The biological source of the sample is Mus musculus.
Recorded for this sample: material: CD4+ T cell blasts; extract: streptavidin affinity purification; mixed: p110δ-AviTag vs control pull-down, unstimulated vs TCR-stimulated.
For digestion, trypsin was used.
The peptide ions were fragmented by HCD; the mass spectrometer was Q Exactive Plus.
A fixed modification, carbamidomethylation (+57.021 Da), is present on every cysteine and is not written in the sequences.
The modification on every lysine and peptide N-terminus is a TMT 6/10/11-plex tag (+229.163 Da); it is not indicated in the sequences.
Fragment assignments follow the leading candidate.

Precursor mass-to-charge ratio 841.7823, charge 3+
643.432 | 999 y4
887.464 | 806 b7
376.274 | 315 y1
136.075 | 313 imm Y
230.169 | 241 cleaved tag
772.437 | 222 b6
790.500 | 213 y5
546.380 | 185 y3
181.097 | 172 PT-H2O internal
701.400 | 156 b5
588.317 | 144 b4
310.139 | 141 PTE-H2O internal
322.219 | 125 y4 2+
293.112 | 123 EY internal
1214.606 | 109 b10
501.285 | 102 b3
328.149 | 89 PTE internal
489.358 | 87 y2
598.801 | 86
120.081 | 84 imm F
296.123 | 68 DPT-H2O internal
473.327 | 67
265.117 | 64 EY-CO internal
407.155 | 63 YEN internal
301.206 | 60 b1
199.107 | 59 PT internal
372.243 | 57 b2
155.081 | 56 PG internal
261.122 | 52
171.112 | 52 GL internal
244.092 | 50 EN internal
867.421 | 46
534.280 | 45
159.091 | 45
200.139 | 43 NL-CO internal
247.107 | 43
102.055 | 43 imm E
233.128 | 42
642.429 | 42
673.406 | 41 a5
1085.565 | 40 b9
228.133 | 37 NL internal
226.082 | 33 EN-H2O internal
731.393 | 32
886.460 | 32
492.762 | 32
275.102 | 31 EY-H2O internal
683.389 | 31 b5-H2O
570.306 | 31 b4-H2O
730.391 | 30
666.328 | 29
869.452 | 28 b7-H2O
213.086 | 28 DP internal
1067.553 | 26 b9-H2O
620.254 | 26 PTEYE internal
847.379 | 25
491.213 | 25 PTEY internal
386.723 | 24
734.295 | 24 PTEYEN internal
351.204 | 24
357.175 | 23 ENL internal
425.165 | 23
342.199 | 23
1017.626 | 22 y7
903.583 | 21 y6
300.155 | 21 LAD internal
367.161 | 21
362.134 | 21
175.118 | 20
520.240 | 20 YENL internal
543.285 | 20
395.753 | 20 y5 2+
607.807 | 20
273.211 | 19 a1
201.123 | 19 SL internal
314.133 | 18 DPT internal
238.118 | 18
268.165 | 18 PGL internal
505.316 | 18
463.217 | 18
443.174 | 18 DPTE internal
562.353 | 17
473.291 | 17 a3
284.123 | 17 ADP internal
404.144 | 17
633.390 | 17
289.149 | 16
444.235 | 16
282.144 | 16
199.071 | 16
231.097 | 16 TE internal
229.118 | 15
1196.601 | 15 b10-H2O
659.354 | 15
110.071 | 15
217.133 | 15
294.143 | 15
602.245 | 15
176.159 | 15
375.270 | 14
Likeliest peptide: AAESLADPTEYENLFPGLK [0.99]
Formula: C109[13C]8H181N23[15N]2O36
Calculated monoisotopic mass: 2522.3310 Da
Share of listed intensity explained: 84%
Bonds covered: 16 of 18
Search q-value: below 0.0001
Protein's organism: Mus musculus
Neutral mass: 2522.325 Da
Residues the ladder does not order: P8-T9, Y11-E12